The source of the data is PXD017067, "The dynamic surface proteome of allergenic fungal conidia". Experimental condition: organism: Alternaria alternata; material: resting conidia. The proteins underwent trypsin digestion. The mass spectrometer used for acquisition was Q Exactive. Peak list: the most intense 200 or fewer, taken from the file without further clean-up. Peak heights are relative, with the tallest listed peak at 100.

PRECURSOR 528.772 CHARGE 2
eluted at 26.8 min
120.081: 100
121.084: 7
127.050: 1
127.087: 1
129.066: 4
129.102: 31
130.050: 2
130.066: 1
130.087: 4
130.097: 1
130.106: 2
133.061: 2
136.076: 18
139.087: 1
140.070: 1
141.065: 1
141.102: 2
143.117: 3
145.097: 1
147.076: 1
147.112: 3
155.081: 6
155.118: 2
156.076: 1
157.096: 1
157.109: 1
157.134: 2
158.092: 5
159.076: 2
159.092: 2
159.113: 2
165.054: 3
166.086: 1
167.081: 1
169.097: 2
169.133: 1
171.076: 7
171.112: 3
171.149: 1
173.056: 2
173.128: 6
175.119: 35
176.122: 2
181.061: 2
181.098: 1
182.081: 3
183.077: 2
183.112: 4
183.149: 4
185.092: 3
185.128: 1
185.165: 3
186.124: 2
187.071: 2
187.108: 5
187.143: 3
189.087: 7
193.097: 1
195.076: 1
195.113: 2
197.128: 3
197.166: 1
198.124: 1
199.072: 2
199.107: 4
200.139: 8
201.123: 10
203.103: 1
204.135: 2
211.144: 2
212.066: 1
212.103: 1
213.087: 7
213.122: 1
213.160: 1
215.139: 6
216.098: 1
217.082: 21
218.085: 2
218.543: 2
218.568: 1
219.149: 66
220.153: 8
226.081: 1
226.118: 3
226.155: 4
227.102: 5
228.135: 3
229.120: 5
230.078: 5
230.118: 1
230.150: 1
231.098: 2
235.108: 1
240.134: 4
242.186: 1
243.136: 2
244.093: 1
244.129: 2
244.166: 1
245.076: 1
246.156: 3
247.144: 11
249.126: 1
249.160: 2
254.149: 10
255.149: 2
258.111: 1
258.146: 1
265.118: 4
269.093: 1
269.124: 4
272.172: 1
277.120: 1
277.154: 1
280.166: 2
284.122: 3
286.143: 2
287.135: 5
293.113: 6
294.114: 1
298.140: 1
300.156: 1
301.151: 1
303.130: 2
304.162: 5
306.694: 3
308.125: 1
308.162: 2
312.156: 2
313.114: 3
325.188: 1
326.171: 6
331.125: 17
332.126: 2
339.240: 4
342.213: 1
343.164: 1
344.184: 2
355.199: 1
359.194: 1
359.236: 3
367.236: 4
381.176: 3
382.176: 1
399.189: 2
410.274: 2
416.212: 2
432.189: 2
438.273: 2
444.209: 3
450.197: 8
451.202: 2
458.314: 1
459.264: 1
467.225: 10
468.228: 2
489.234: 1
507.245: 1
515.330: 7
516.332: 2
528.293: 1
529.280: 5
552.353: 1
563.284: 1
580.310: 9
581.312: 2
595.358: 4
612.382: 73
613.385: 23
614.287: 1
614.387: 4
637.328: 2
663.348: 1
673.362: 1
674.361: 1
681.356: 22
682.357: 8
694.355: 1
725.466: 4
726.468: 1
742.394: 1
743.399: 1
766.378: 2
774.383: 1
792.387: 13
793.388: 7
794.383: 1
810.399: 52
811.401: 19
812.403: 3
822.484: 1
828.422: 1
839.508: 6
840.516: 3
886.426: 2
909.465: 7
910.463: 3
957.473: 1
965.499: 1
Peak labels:
175.119 y1
304.162 y2
467.225 y3
580.310 y4
681.356 y5
810.399 y6
909.465 y7
247.144 b2
157.109 y1-H2O
158.092 y1-NH3
287.135 y2-NH3
450.197 y3-NH3
563.284 y4-NH3
663.348 y5-H2O
792.387 y6-H2O
219.149 a2
187.143 int(TL-CO)
197.128 int(TL-H2O)
201.123 int(VE-CO)
203.103 int(ET-CO)
213.087 int(ET-H2O)
215.139 int(TL)
229.120 int(VE)
231.098 int(ET)
249.160 int(LY-CO)
265.118 int(YE-CO)
277.154 int(LY)
293.113 int(YE)
326.171 int(ETL-H2O)
344.184 int(ETL)
507.245 int(ETLY)
120.081 F immonium
136.076 Y immonium
121.084 F immonium M+1
176.122 y1 M+1
220.153 a2 M+1
294.114 int(YE) M+1
451.202 y3-NH3 M+1
468.228 y3 M+1
581.312 y4 M+1
682.357 y5 M+1
793.388 y6-H2O M+1
811.401 y6 M+1
812.403 y6 M+2
910.463 y7 M+1
Leading candidate: FVETLYER (very strong, 99%)
Mods: none
Monoisotopic mass: 1055.5288 Da
Intensity explained: 51%
Bonds covered: 7 of 7
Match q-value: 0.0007
Observed mass: 1055.529 Da
Stretches of unproven order: none